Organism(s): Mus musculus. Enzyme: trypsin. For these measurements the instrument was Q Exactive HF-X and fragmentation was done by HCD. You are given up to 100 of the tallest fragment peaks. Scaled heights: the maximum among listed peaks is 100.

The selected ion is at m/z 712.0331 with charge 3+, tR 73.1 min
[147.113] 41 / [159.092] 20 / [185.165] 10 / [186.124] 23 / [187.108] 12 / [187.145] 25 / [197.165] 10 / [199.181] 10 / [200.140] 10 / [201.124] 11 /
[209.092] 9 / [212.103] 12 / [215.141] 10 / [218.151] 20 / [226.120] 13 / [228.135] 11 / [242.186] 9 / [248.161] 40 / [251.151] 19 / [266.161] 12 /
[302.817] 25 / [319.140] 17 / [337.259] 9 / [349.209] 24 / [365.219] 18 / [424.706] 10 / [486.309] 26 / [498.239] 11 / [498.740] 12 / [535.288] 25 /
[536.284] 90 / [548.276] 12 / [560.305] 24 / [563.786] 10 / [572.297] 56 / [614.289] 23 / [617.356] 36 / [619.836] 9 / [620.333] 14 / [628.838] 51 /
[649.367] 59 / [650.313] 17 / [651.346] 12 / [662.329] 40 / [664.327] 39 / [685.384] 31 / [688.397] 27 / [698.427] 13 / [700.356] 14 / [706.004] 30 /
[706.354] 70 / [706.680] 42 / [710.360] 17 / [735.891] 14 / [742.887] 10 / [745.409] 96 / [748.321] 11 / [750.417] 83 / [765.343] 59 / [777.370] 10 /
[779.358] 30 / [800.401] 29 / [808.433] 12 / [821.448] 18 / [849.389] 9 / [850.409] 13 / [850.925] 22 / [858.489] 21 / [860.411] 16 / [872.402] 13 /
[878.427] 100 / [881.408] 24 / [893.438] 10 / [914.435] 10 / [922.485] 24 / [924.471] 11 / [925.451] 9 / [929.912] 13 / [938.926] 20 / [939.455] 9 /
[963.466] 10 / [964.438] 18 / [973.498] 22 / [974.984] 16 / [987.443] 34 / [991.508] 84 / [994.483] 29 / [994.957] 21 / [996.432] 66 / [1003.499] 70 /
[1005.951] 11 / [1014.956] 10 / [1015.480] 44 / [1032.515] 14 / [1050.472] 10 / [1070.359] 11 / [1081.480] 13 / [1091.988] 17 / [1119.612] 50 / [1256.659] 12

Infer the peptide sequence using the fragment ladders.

The precursor, m/z 712.0331 with charge state 3+, has neutral mass 2133.077 Da.

The y series is read from the C-terminus and starts from water plus a proton (19.018):
y1 147.113: +128.095 = K
y2 248.161: +101.048 = T
y3 349.209: +101.048 = T
y5 664.327: +315.118 = perhaps E + W (order unknown)
y6 779.358: +115.031 = D
y8 991.508: +212.150 = perhaps L/I + V (order unknown)
y9 1119.612: +128.104 = K
Intact peptide (MH+) less the final y ion: 1014.47 = residues not identified by this step

b series, read from the N-terminus, starting from a proton (1.007):
b2 186.124: +185.117 = perhaps G + K (order unknown)
b(n) 535.288: +349.164 = residues not identified by this step
b(n) 650.313: +115.025 = D
b(n) 765.343: +115.030 = D
b(n) 878.427: +113.084 = L/I
b(n) 1015.480: +137.053 = H
b(n) 1256.659: +241.179 = perhaps K + L/I (order unknown)

b 1256.659 plus y 991.508 differs from the neutral mass plus two protons by 113.07 = L/I
b 1256.659 plus y 779.358 differs from the neutral mass plus two protons by 99.08 = V

What the steps support is <gap 185.117><gap 349.164>DDLHKLVD<gap 315.118>TTK; they leave the rest open. L stands for leucine or isoleucine, which have the same mass.

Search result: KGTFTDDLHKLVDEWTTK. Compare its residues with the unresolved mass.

- KG: calculated 185.116, observed 185.117
- TFT: calculated 349.164, observed 349.164
- EW: calculated 315.122, observed 315.118
The whole peptide comes to 2133.074 Da, against 2133.077 measured.

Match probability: 0.99
Peak assignments: {"147.113": "y_1", "159.092": "W immonium", "186.124": "b_2", "242.186": "int(KL)", "248.161": "y_2", "251.151": "int(LH)", "266.161": "int(HK)", "349.209": "y_3", "535.288": "b_5", "560.305": "y_9²⁺", "563.786": "b_10-NH3²⁺", "572.297": "b_10²⁺", "619.836": "b_11-H2O²⁺", "620.333": "b_11-NH3²⁺", "628.838": "b_11²⁺", "650.313": "b_6", "664.327": "y_5", "685.384": "y_11²⁺", "706.354": "p-NH3³⁺", "735.891": "b_13²⁺", "742.887": "y_12²⁺", "748.321": "b_7-NH3", "765.343": "b_7", "779.358": "y_6", "800.401": "b_14²⁺", "850.925": "y_14²⁺", "860.411": "b_8-H2O", "878.427": "b_8", "893.438": "b_15²⁺", "924.471": "y_15²⁺", "973.498": "y_8-H2O", "974.984": "y_16²⁺", "991.508": "y_8", "994.483": "b_17²⁺", "1003.499": "y_17²⁺", "1015.480": "b_9", "1119.612": "y_9", "1256.659": "b_11"}